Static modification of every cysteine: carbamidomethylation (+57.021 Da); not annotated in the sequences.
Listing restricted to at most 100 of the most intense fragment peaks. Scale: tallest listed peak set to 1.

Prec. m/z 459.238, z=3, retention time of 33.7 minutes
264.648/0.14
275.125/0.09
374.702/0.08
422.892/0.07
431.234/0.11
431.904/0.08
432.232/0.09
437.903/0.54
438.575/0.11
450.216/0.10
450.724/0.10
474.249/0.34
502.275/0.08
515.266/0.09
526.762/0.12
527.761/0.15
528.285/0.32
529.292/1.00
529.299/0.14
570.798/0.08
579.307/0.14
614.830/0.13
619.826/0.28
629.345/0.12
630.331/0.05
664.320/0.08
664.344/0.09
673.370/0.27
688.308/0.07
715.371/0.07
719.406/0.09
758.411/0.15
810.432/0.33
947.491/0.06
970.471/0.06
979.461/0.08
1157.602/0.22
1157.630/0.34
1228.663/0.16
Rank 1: M(ox)APIHHHFELK
ID confidence: firm, 98%
Formula: C63H94N18O15S; Calculated mass: 1374.6867 Da; Matched intensity: 34%; Bond coverage: 5 of 10; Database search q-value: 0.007; Residues the ladder does not order: P3-I4, H7-K11
What each peak is: 437.903 = precursor-CH4SO³⁺, 474.249 = y7²⁺, 570.798 = y9-NH3²⁺, 614.830 = y10²⁺, 673.370 = y5, 810.432 = y6, 947.491 = y7, 1157.630 = y9, 1228.663 = y10

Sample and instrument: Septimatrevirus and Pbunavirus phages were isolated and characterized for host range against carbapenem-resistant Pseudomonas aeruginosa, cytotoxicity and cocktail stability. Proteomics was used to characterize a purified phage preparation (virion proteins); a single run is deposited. Proteins extracted in SDT buffer at 95°C, FASP digestion with trypsin, peptides extracted with formic acid/acetonitrile into PEG-preloaded vials; nanoLC (RSLC, 2-column, 108 min) DDA on timsTOF HT. Digest: trypsin. Acquisition was done on timsTOF HT.